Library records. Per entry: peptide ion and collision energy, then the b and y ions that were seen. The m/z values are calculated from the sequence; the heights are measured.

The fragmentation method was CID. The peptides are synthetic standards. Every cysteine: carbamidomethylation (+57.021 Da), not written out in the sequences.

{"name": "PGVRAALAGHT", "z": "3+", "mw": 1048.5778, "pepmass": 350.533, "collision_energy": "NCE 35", "peaks": [[120.066, 10, "y1+"], [129.066, 3, "y2++"], [155.081, 3, "b2+"], [193.095, 1, "y4++"], [205.629, 2, "b4++"], [241.148, 5, "b5++"], [249.637, 6, "y5++"], [254.150, 1, "b3+"], [257.124, 2, "y2+"], [276.666, 20, "b6++"], [314.146, 4, "y3+"], [320.674, 2, "y7++"], [333.208, 27, "b7++"], [368.727, 13, "b8++"], [385.183, 10, "y4+"], [397.238, 12, "b9++"], [398.725, 2, "y8++"], [448.259, 23, "y9++"], [465.767, 37, "b10++"], [476.770, 100, "y10++"], [481.288, 3, "b5+"], [498.267, 6, "y5+"], [552.325, 10, "b6+"], [569.304, 1, "y6+"], [665.409, 2, "b7+"], [793.468, 4, "b9+"]]}

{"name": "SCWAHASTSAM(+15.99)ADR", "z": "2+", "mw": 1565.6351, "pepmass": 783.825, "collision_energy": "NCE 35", "peaks": [[248.070, 5, "b2+"], [361.183, 5, "y3+"], [434.149, 19, "b3+"], [505.186, 19, "b4+"], [531.735, 33, "y10++"], [567.254, 10, "y11++"], [579.255, 10, "y5+"], [642.245, 52, "b5+"], [660.294, 43, "y12++"], [666.288, 14, "y6+"], [713.282, 76, "b6+"], [740.309, 24, "y13++"], [767.335, 38, "y7+"], [800.314, 14, "b7+"], [854.367, 100, "y8+"], [901.362, 10, "b8+"], [925.404, 95, "y9+"], [1059.431, 10, "b10+"], [1062.463, 90, "y10+"], [1133.500, 24, "y11+"], [1206.467, 5, "b11+"], [1319.580, 5, "y12+"], [1392.531, 14, "b13+"]]}

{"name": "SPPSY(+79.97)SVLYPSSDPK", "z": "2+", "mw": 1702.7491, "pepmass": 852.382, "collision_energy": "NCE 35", "peaks": [[244.166, 6, "y2+"], [359.193, 1, "y3+"], [369.177, 2, "b4+"], [446.225, 1, "y4+"], [533.257, 2, "y5+"], [612.207, 9, "b5+"], [630.309, 100, "y6+"], [699.239, 2, "b6+"], [760.339, 50, "y13++"], [793.373, 56, "y7+"], [798.307, 8, "b7+"], [808.866, 9, "y14++"], [906.457, 20, "y8+"], [911.391, 21, "b8+"], [1005.525, 4, "y9+"], [1074.454, 40, "b9+"], [1092.557, 9, "y10+"], [1171.507, 1, "b10+"], [1258.539, 3, "b11+"], [1335.587, 2, "y11+"], [1422.619, 2, "y12+"], [1460.598, 34, "b13+"], [1519.672, 14, "y13+"]]}

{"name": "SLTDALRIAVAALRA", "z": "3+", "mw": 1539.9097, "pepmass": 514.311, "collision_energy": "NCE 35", "peaks": [[246.156, 5, "y2+"], [251.161, 4, "y5++"], [300.695, 14, "y6++"], [302.171, 1, "b3+"], [336.214, 3, "y7++"], [359.240, 35, "y3+"], [379.214, 10, "b7++"], [392.756, 3, "y8++"], [417.198, 1, "b4+"], [430.277, 60, "y4+"], [435.756, 23, "b8++"], [470.806, 21, "y9++"], [471.274, 100, "b9++"], [488.235, 12, "b5+"], [501.314, 85, "y5+"], [520.809, 17, "b10++"], [527.348, 40, "y10++"], [556.327, 41, "b11++"], [591.846, 45, "b12++"], [600.383, 65, "y6+"], [601.319, 24, "b6+"], [648.388, 14, "b13++"], [671.420, 12, "y7+"], [726.438, 36, "b14++"], [727.446, 9, "y14++"], [757.420, 8, "b7+"], [784.504, 4, "y8+"], [870.504, 5, "b8+"], [941.541, 13, "b9+"], [1040.610, 4, "b10+"]]}

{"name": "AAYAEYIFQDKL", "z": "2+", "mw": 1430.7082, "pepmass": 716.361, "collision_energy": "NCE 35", "peaks": [[260.197, 5, "y2+"], [306.145, 5, "b3+"], [375.224, 9, "y3+"], [377.182, 6, "b4+"], [503.282, 16, "y4+"], [506.225, 18, "b5+"], [528.274, 2, "y8++"], [563.793, 2, "y9++"], [645.324, 30, "y10++"], [650.351, 100, "y5+"], [669.288, 29, "b6+"], [680.843, 6, "y11++"], [763.435, 15, "y6+"], [782.372, 67, "b7+"], [926.498, 26, "y7+"], [929.440, 26, "b8+"], [1055.541, 15, "y8+"], [1057.499, 20, "b9+"], [1126.578, 11, "y9+"], [1172.526, 20, "b10+"], [1289.641, 1, "y10+"], [1300.621, 6, "b11+"]]}

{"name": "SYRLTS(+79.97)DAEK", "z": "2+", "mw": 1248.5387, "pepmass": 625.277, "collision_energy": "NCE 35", "peaks": [[251.103, 2, "b2+"], [276.155, 17, "y2+"], [311.171, 4, "b5++"], [315.113, 2, "y5++"], [347.193, 100, "y3+"], [365.636, 1, "y6++"], [394.671, 2, "b6++"], [407.204, 40, "b3+"], [422.178, 7, "y7++"], [452.184, 2, "b7++"], [462.219, 62, "y4+"], [487.703, 9, "b8++"], [500.229, 28, "y8++"], [520.288, 22, "b4+"], [581.761, 20, "y9++"], [730.266, 17, "y6+"], [788.334, 7, "b6+"], [843.350, 26, "y7+"], [903.361, 38, "b7+"], [974.398, 32, "b8+"], [999.451, 2, "y8+"], [1103.441, 27, "b9+"]]}

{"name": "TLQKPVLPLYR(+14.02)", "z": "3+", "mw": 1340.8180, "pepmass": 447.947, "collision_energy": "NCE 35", "peaks": [[189.135, 1, "y1+"], [215.139, 10, "b2+"], [281.671, 100, "y4++"], [334.211, 3, "b6++"], [338.213, 7, "y5++"], [343.198, 4, "b3+"], [352.198, 8, "y2+"], [390.753, 56, "b7++"], [436.274, 4, "y7++"], [439.279, 12, "b8++"], [465.282, 7, "y3+"], [495.821, 3, "b9++"], [500.321, 7, "y8++"], [562.335, 67, "y4+"], [564.350, 62, "y9++"], [568.345, 2, "b5+"], [667.414, 8, "b6+"], [675.419, 1, "y5+"], [780.498, 32, "b7+"], [871.540, 1, "y7+"]]}

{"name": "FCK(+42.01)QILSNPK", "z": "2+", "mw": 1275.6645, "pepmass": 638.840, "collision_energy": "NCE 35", "peaks": [[244.166, 23, "y2+"], [279.666, 3, "y5++"], [308.106, 22, "b2+"], [358.208, 27, "y3+"], [416.723, 1, "b6++"], [445.241, 60, "y4+"], [460.239, 1, "b7++"], [478.212, 33, "b3+"], [485.290, 16, "y8++"], [558.325, 67, "y5+"], [565.305, 36, "y9++"], [606.270, 29, "b4+"], [671.409, 40, "y6+"], [719.354, 33, "b5+"], [799.467, 61, "y7+"], [832.439, 33, "b6+"], [919.471, 17, "b7+"], [969.573, 100, "y8+"], [1033.514, 20, "b8+"], [1129.603, 3, "y9+"], [1130.566, 4, "b9+"]]}

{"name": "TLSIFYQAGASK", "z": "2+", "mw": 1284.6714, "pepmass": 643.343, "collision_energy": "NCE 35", "peaks": [[215.139, 12, "b2+"], [234.145, 4, "y2+"], [302.171, 7, "b3+"], [305.182, 6, "y3+"], [362.203, 11, "y4+"], [415.255, 6, "b4+"], [433.241, 18, "y5+"], [436.219, 2, "y8++"], [536.277, 16, "y10++"], [561.299, 19, "y6+"], [562.324, 13, "b5+"], [724.362, 50, "y7+"], [725.387, 13, "b6+"], [853.445, 5, "b7+"], [871.431, 90, "y8+"], [924.483, 5, "b8+"], [981.504, 4, "b9+"], [984.515, 20, "y9+"], [1052.541, 7, "b10+"], [1071.547, 100, "y10+"], [1139.573, 4, "b11+"]]}

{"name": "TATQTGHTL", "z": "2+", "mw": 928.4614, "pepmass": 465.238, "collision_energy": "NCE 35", "peaks": [[173.092, 30, "b2+"], [233.150, 5, "y2+"], [274.140, 10, "b3+"], [328.672, 2, "y6++"], [370.208, 84, "y3+"], [379.196, 100, "y7++"], [399.691, 9, "b8++"], [402.198, 11, "b4+"], [414.714, 5, "y8++"], [427.230, 26, "y4+"], [503.246, 11, "b5+"], [528.278, 33, "y5+"], [560.267, 2, "b6+"], [656.336, 25, "y6+"], [697.326, 5, "b7+"], [757.384, 90, "y7+"], [798.374, 3, "b8+"], [828.421, 2, "y8+"]]}

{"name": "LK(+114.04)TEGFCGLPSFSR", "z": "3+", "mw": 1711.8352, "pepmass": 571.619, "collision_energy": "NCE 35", "peaks": [[297.156, 23, "y5++"], [353.698, 1, "y6++"], [356.229, 3, "b2+"], [382.208, 1, "y7++"], [395.708, 2, "b6++"], [409.219, 2, "y3+"], [457.277, 1, "b3+"], [462.224, 8, "y8++"], [475.724, 7, "b7++"], [496.251, 6, "y4+"], [504.234, 5, "b8++"], [535.758, 2, "y9++"], [560.776, 68, "b9++"], [586.320, 1, "b4+"], [593.304, 100, "y5+"], [609.303, 2, "b10++"], [679.314, 2, "y12++"], [706.388, 1, "y6+"], [726.353, 2, "b12++"], [763.410, 9, "y7+"], [790.409, 6, "b6+"], [800.383, 1, "y13++"], [1007.461, 3, "b8+"], [1120.546, 6, "b9+"]]}

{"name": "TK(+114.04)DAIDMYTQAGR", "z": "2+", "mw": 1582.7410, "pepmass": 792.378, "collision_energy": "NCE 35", "peaks": [[232.140, 3, "y2+"], [303.178, 7, "y3+"], [344.193, 18, "b2+"], [413.697, 6, "y7++"], [431.236, 12, "y4+"], [445.208, 1, "b7++"], [459.220, 14, "b3+"], [527.753, 2, "y9++"], [530.257, 9, "b4+"], [532.284, 39, "y5+"], [641.293, 1, "b10++"], [643.341, 42, "b5+"], [695.347, 34, "y6+"], [705.322, 2, "b12++"], [741.854, 8, "y12++"], [758.368, 21, "b6+"], [826.388, 40, "y7+"], [889.408, 15, "b7+"], [941.415, 100, "y8+"], [1052.472, 19, "b8+"], [1054.499, 32, "y9+"], [1125.536, 31, "y10+"], [1153.519, 8, "b9+"], [1240.563, 76, "y11+"], [1281.578, 10, "b10+"], [1352.615, 8, "b11+"], [1409.637, 3, "b12+"]]}

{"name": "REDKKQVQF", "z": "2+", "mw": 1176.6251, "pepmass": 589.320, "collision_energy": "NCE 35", "peaks": [[286.151, 4, "b2+"], [294.145, 6, "y2+"], [329.188, 3, "b5++"], [393.213, 8, "y3+"], [401.178, 41, "b3+"], [442.751, 25, "b7++"], [506.780, 100, "b8++"], [511.269, 2, "y8++"], [521.272, 3, "y4+"], [529.273, 13, "b4+"], [649.367, 8, "y5+"], [657.368, 25, "b5+"], [777.462, 20, "y6+"], [785.426, 15, "b6+"], [884.495, 39, "b7+"], [892.489, 2, "y7+"], [1021.531, 1, "y8+"]]}

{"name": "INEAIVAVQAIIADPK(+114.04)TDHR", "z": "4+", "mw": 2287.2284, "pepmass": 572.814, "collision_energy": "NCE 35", "peaks": [[228.134, 4, "b2+"], [312.178, 4, "y2+"], [357.177, 3, "b3+"], [389.535, 1, "y9+++"], [427.205, 5, "y3+"], [428.214, 6, "b4+"], [434.225, 12, "y6++"], [450.909, 5, "y11+++"], [491.739, 12, "y7++"], [493.595, 14, "y12+++"], [526.618, 5, "y13+++"], [527.257, 31, "y8++"], [528.253, 16, "y4+"], [541.298, 13, "b5+"], [550.297, 10, "y14+++"], [583.799, 31, "y9++"], [621.015, 5, "y16+++"], [640.366, 100, "b6+"], [644.694, 5, "y17+++"], [675.860, 40, "y11++"], [687.708, 9, "y18+++"], [705.380, 1, "b19+++"], [711.404, 23, "b7+"], [725.722, 3, "y19+++"], [739.889, 41, "y12++"], [770.390, 4, "y5+"], [789.423, 6, "y13++"], [810.472, 6, "b8+"], [824.942, 7, "y14++"], [867.443, 2, "y6+"], [874.476, 3, "y15++"], [938.531, 2, "b9+"], [1009.568, 5, "b10+"], [1122.652, 1, "b11+"]]}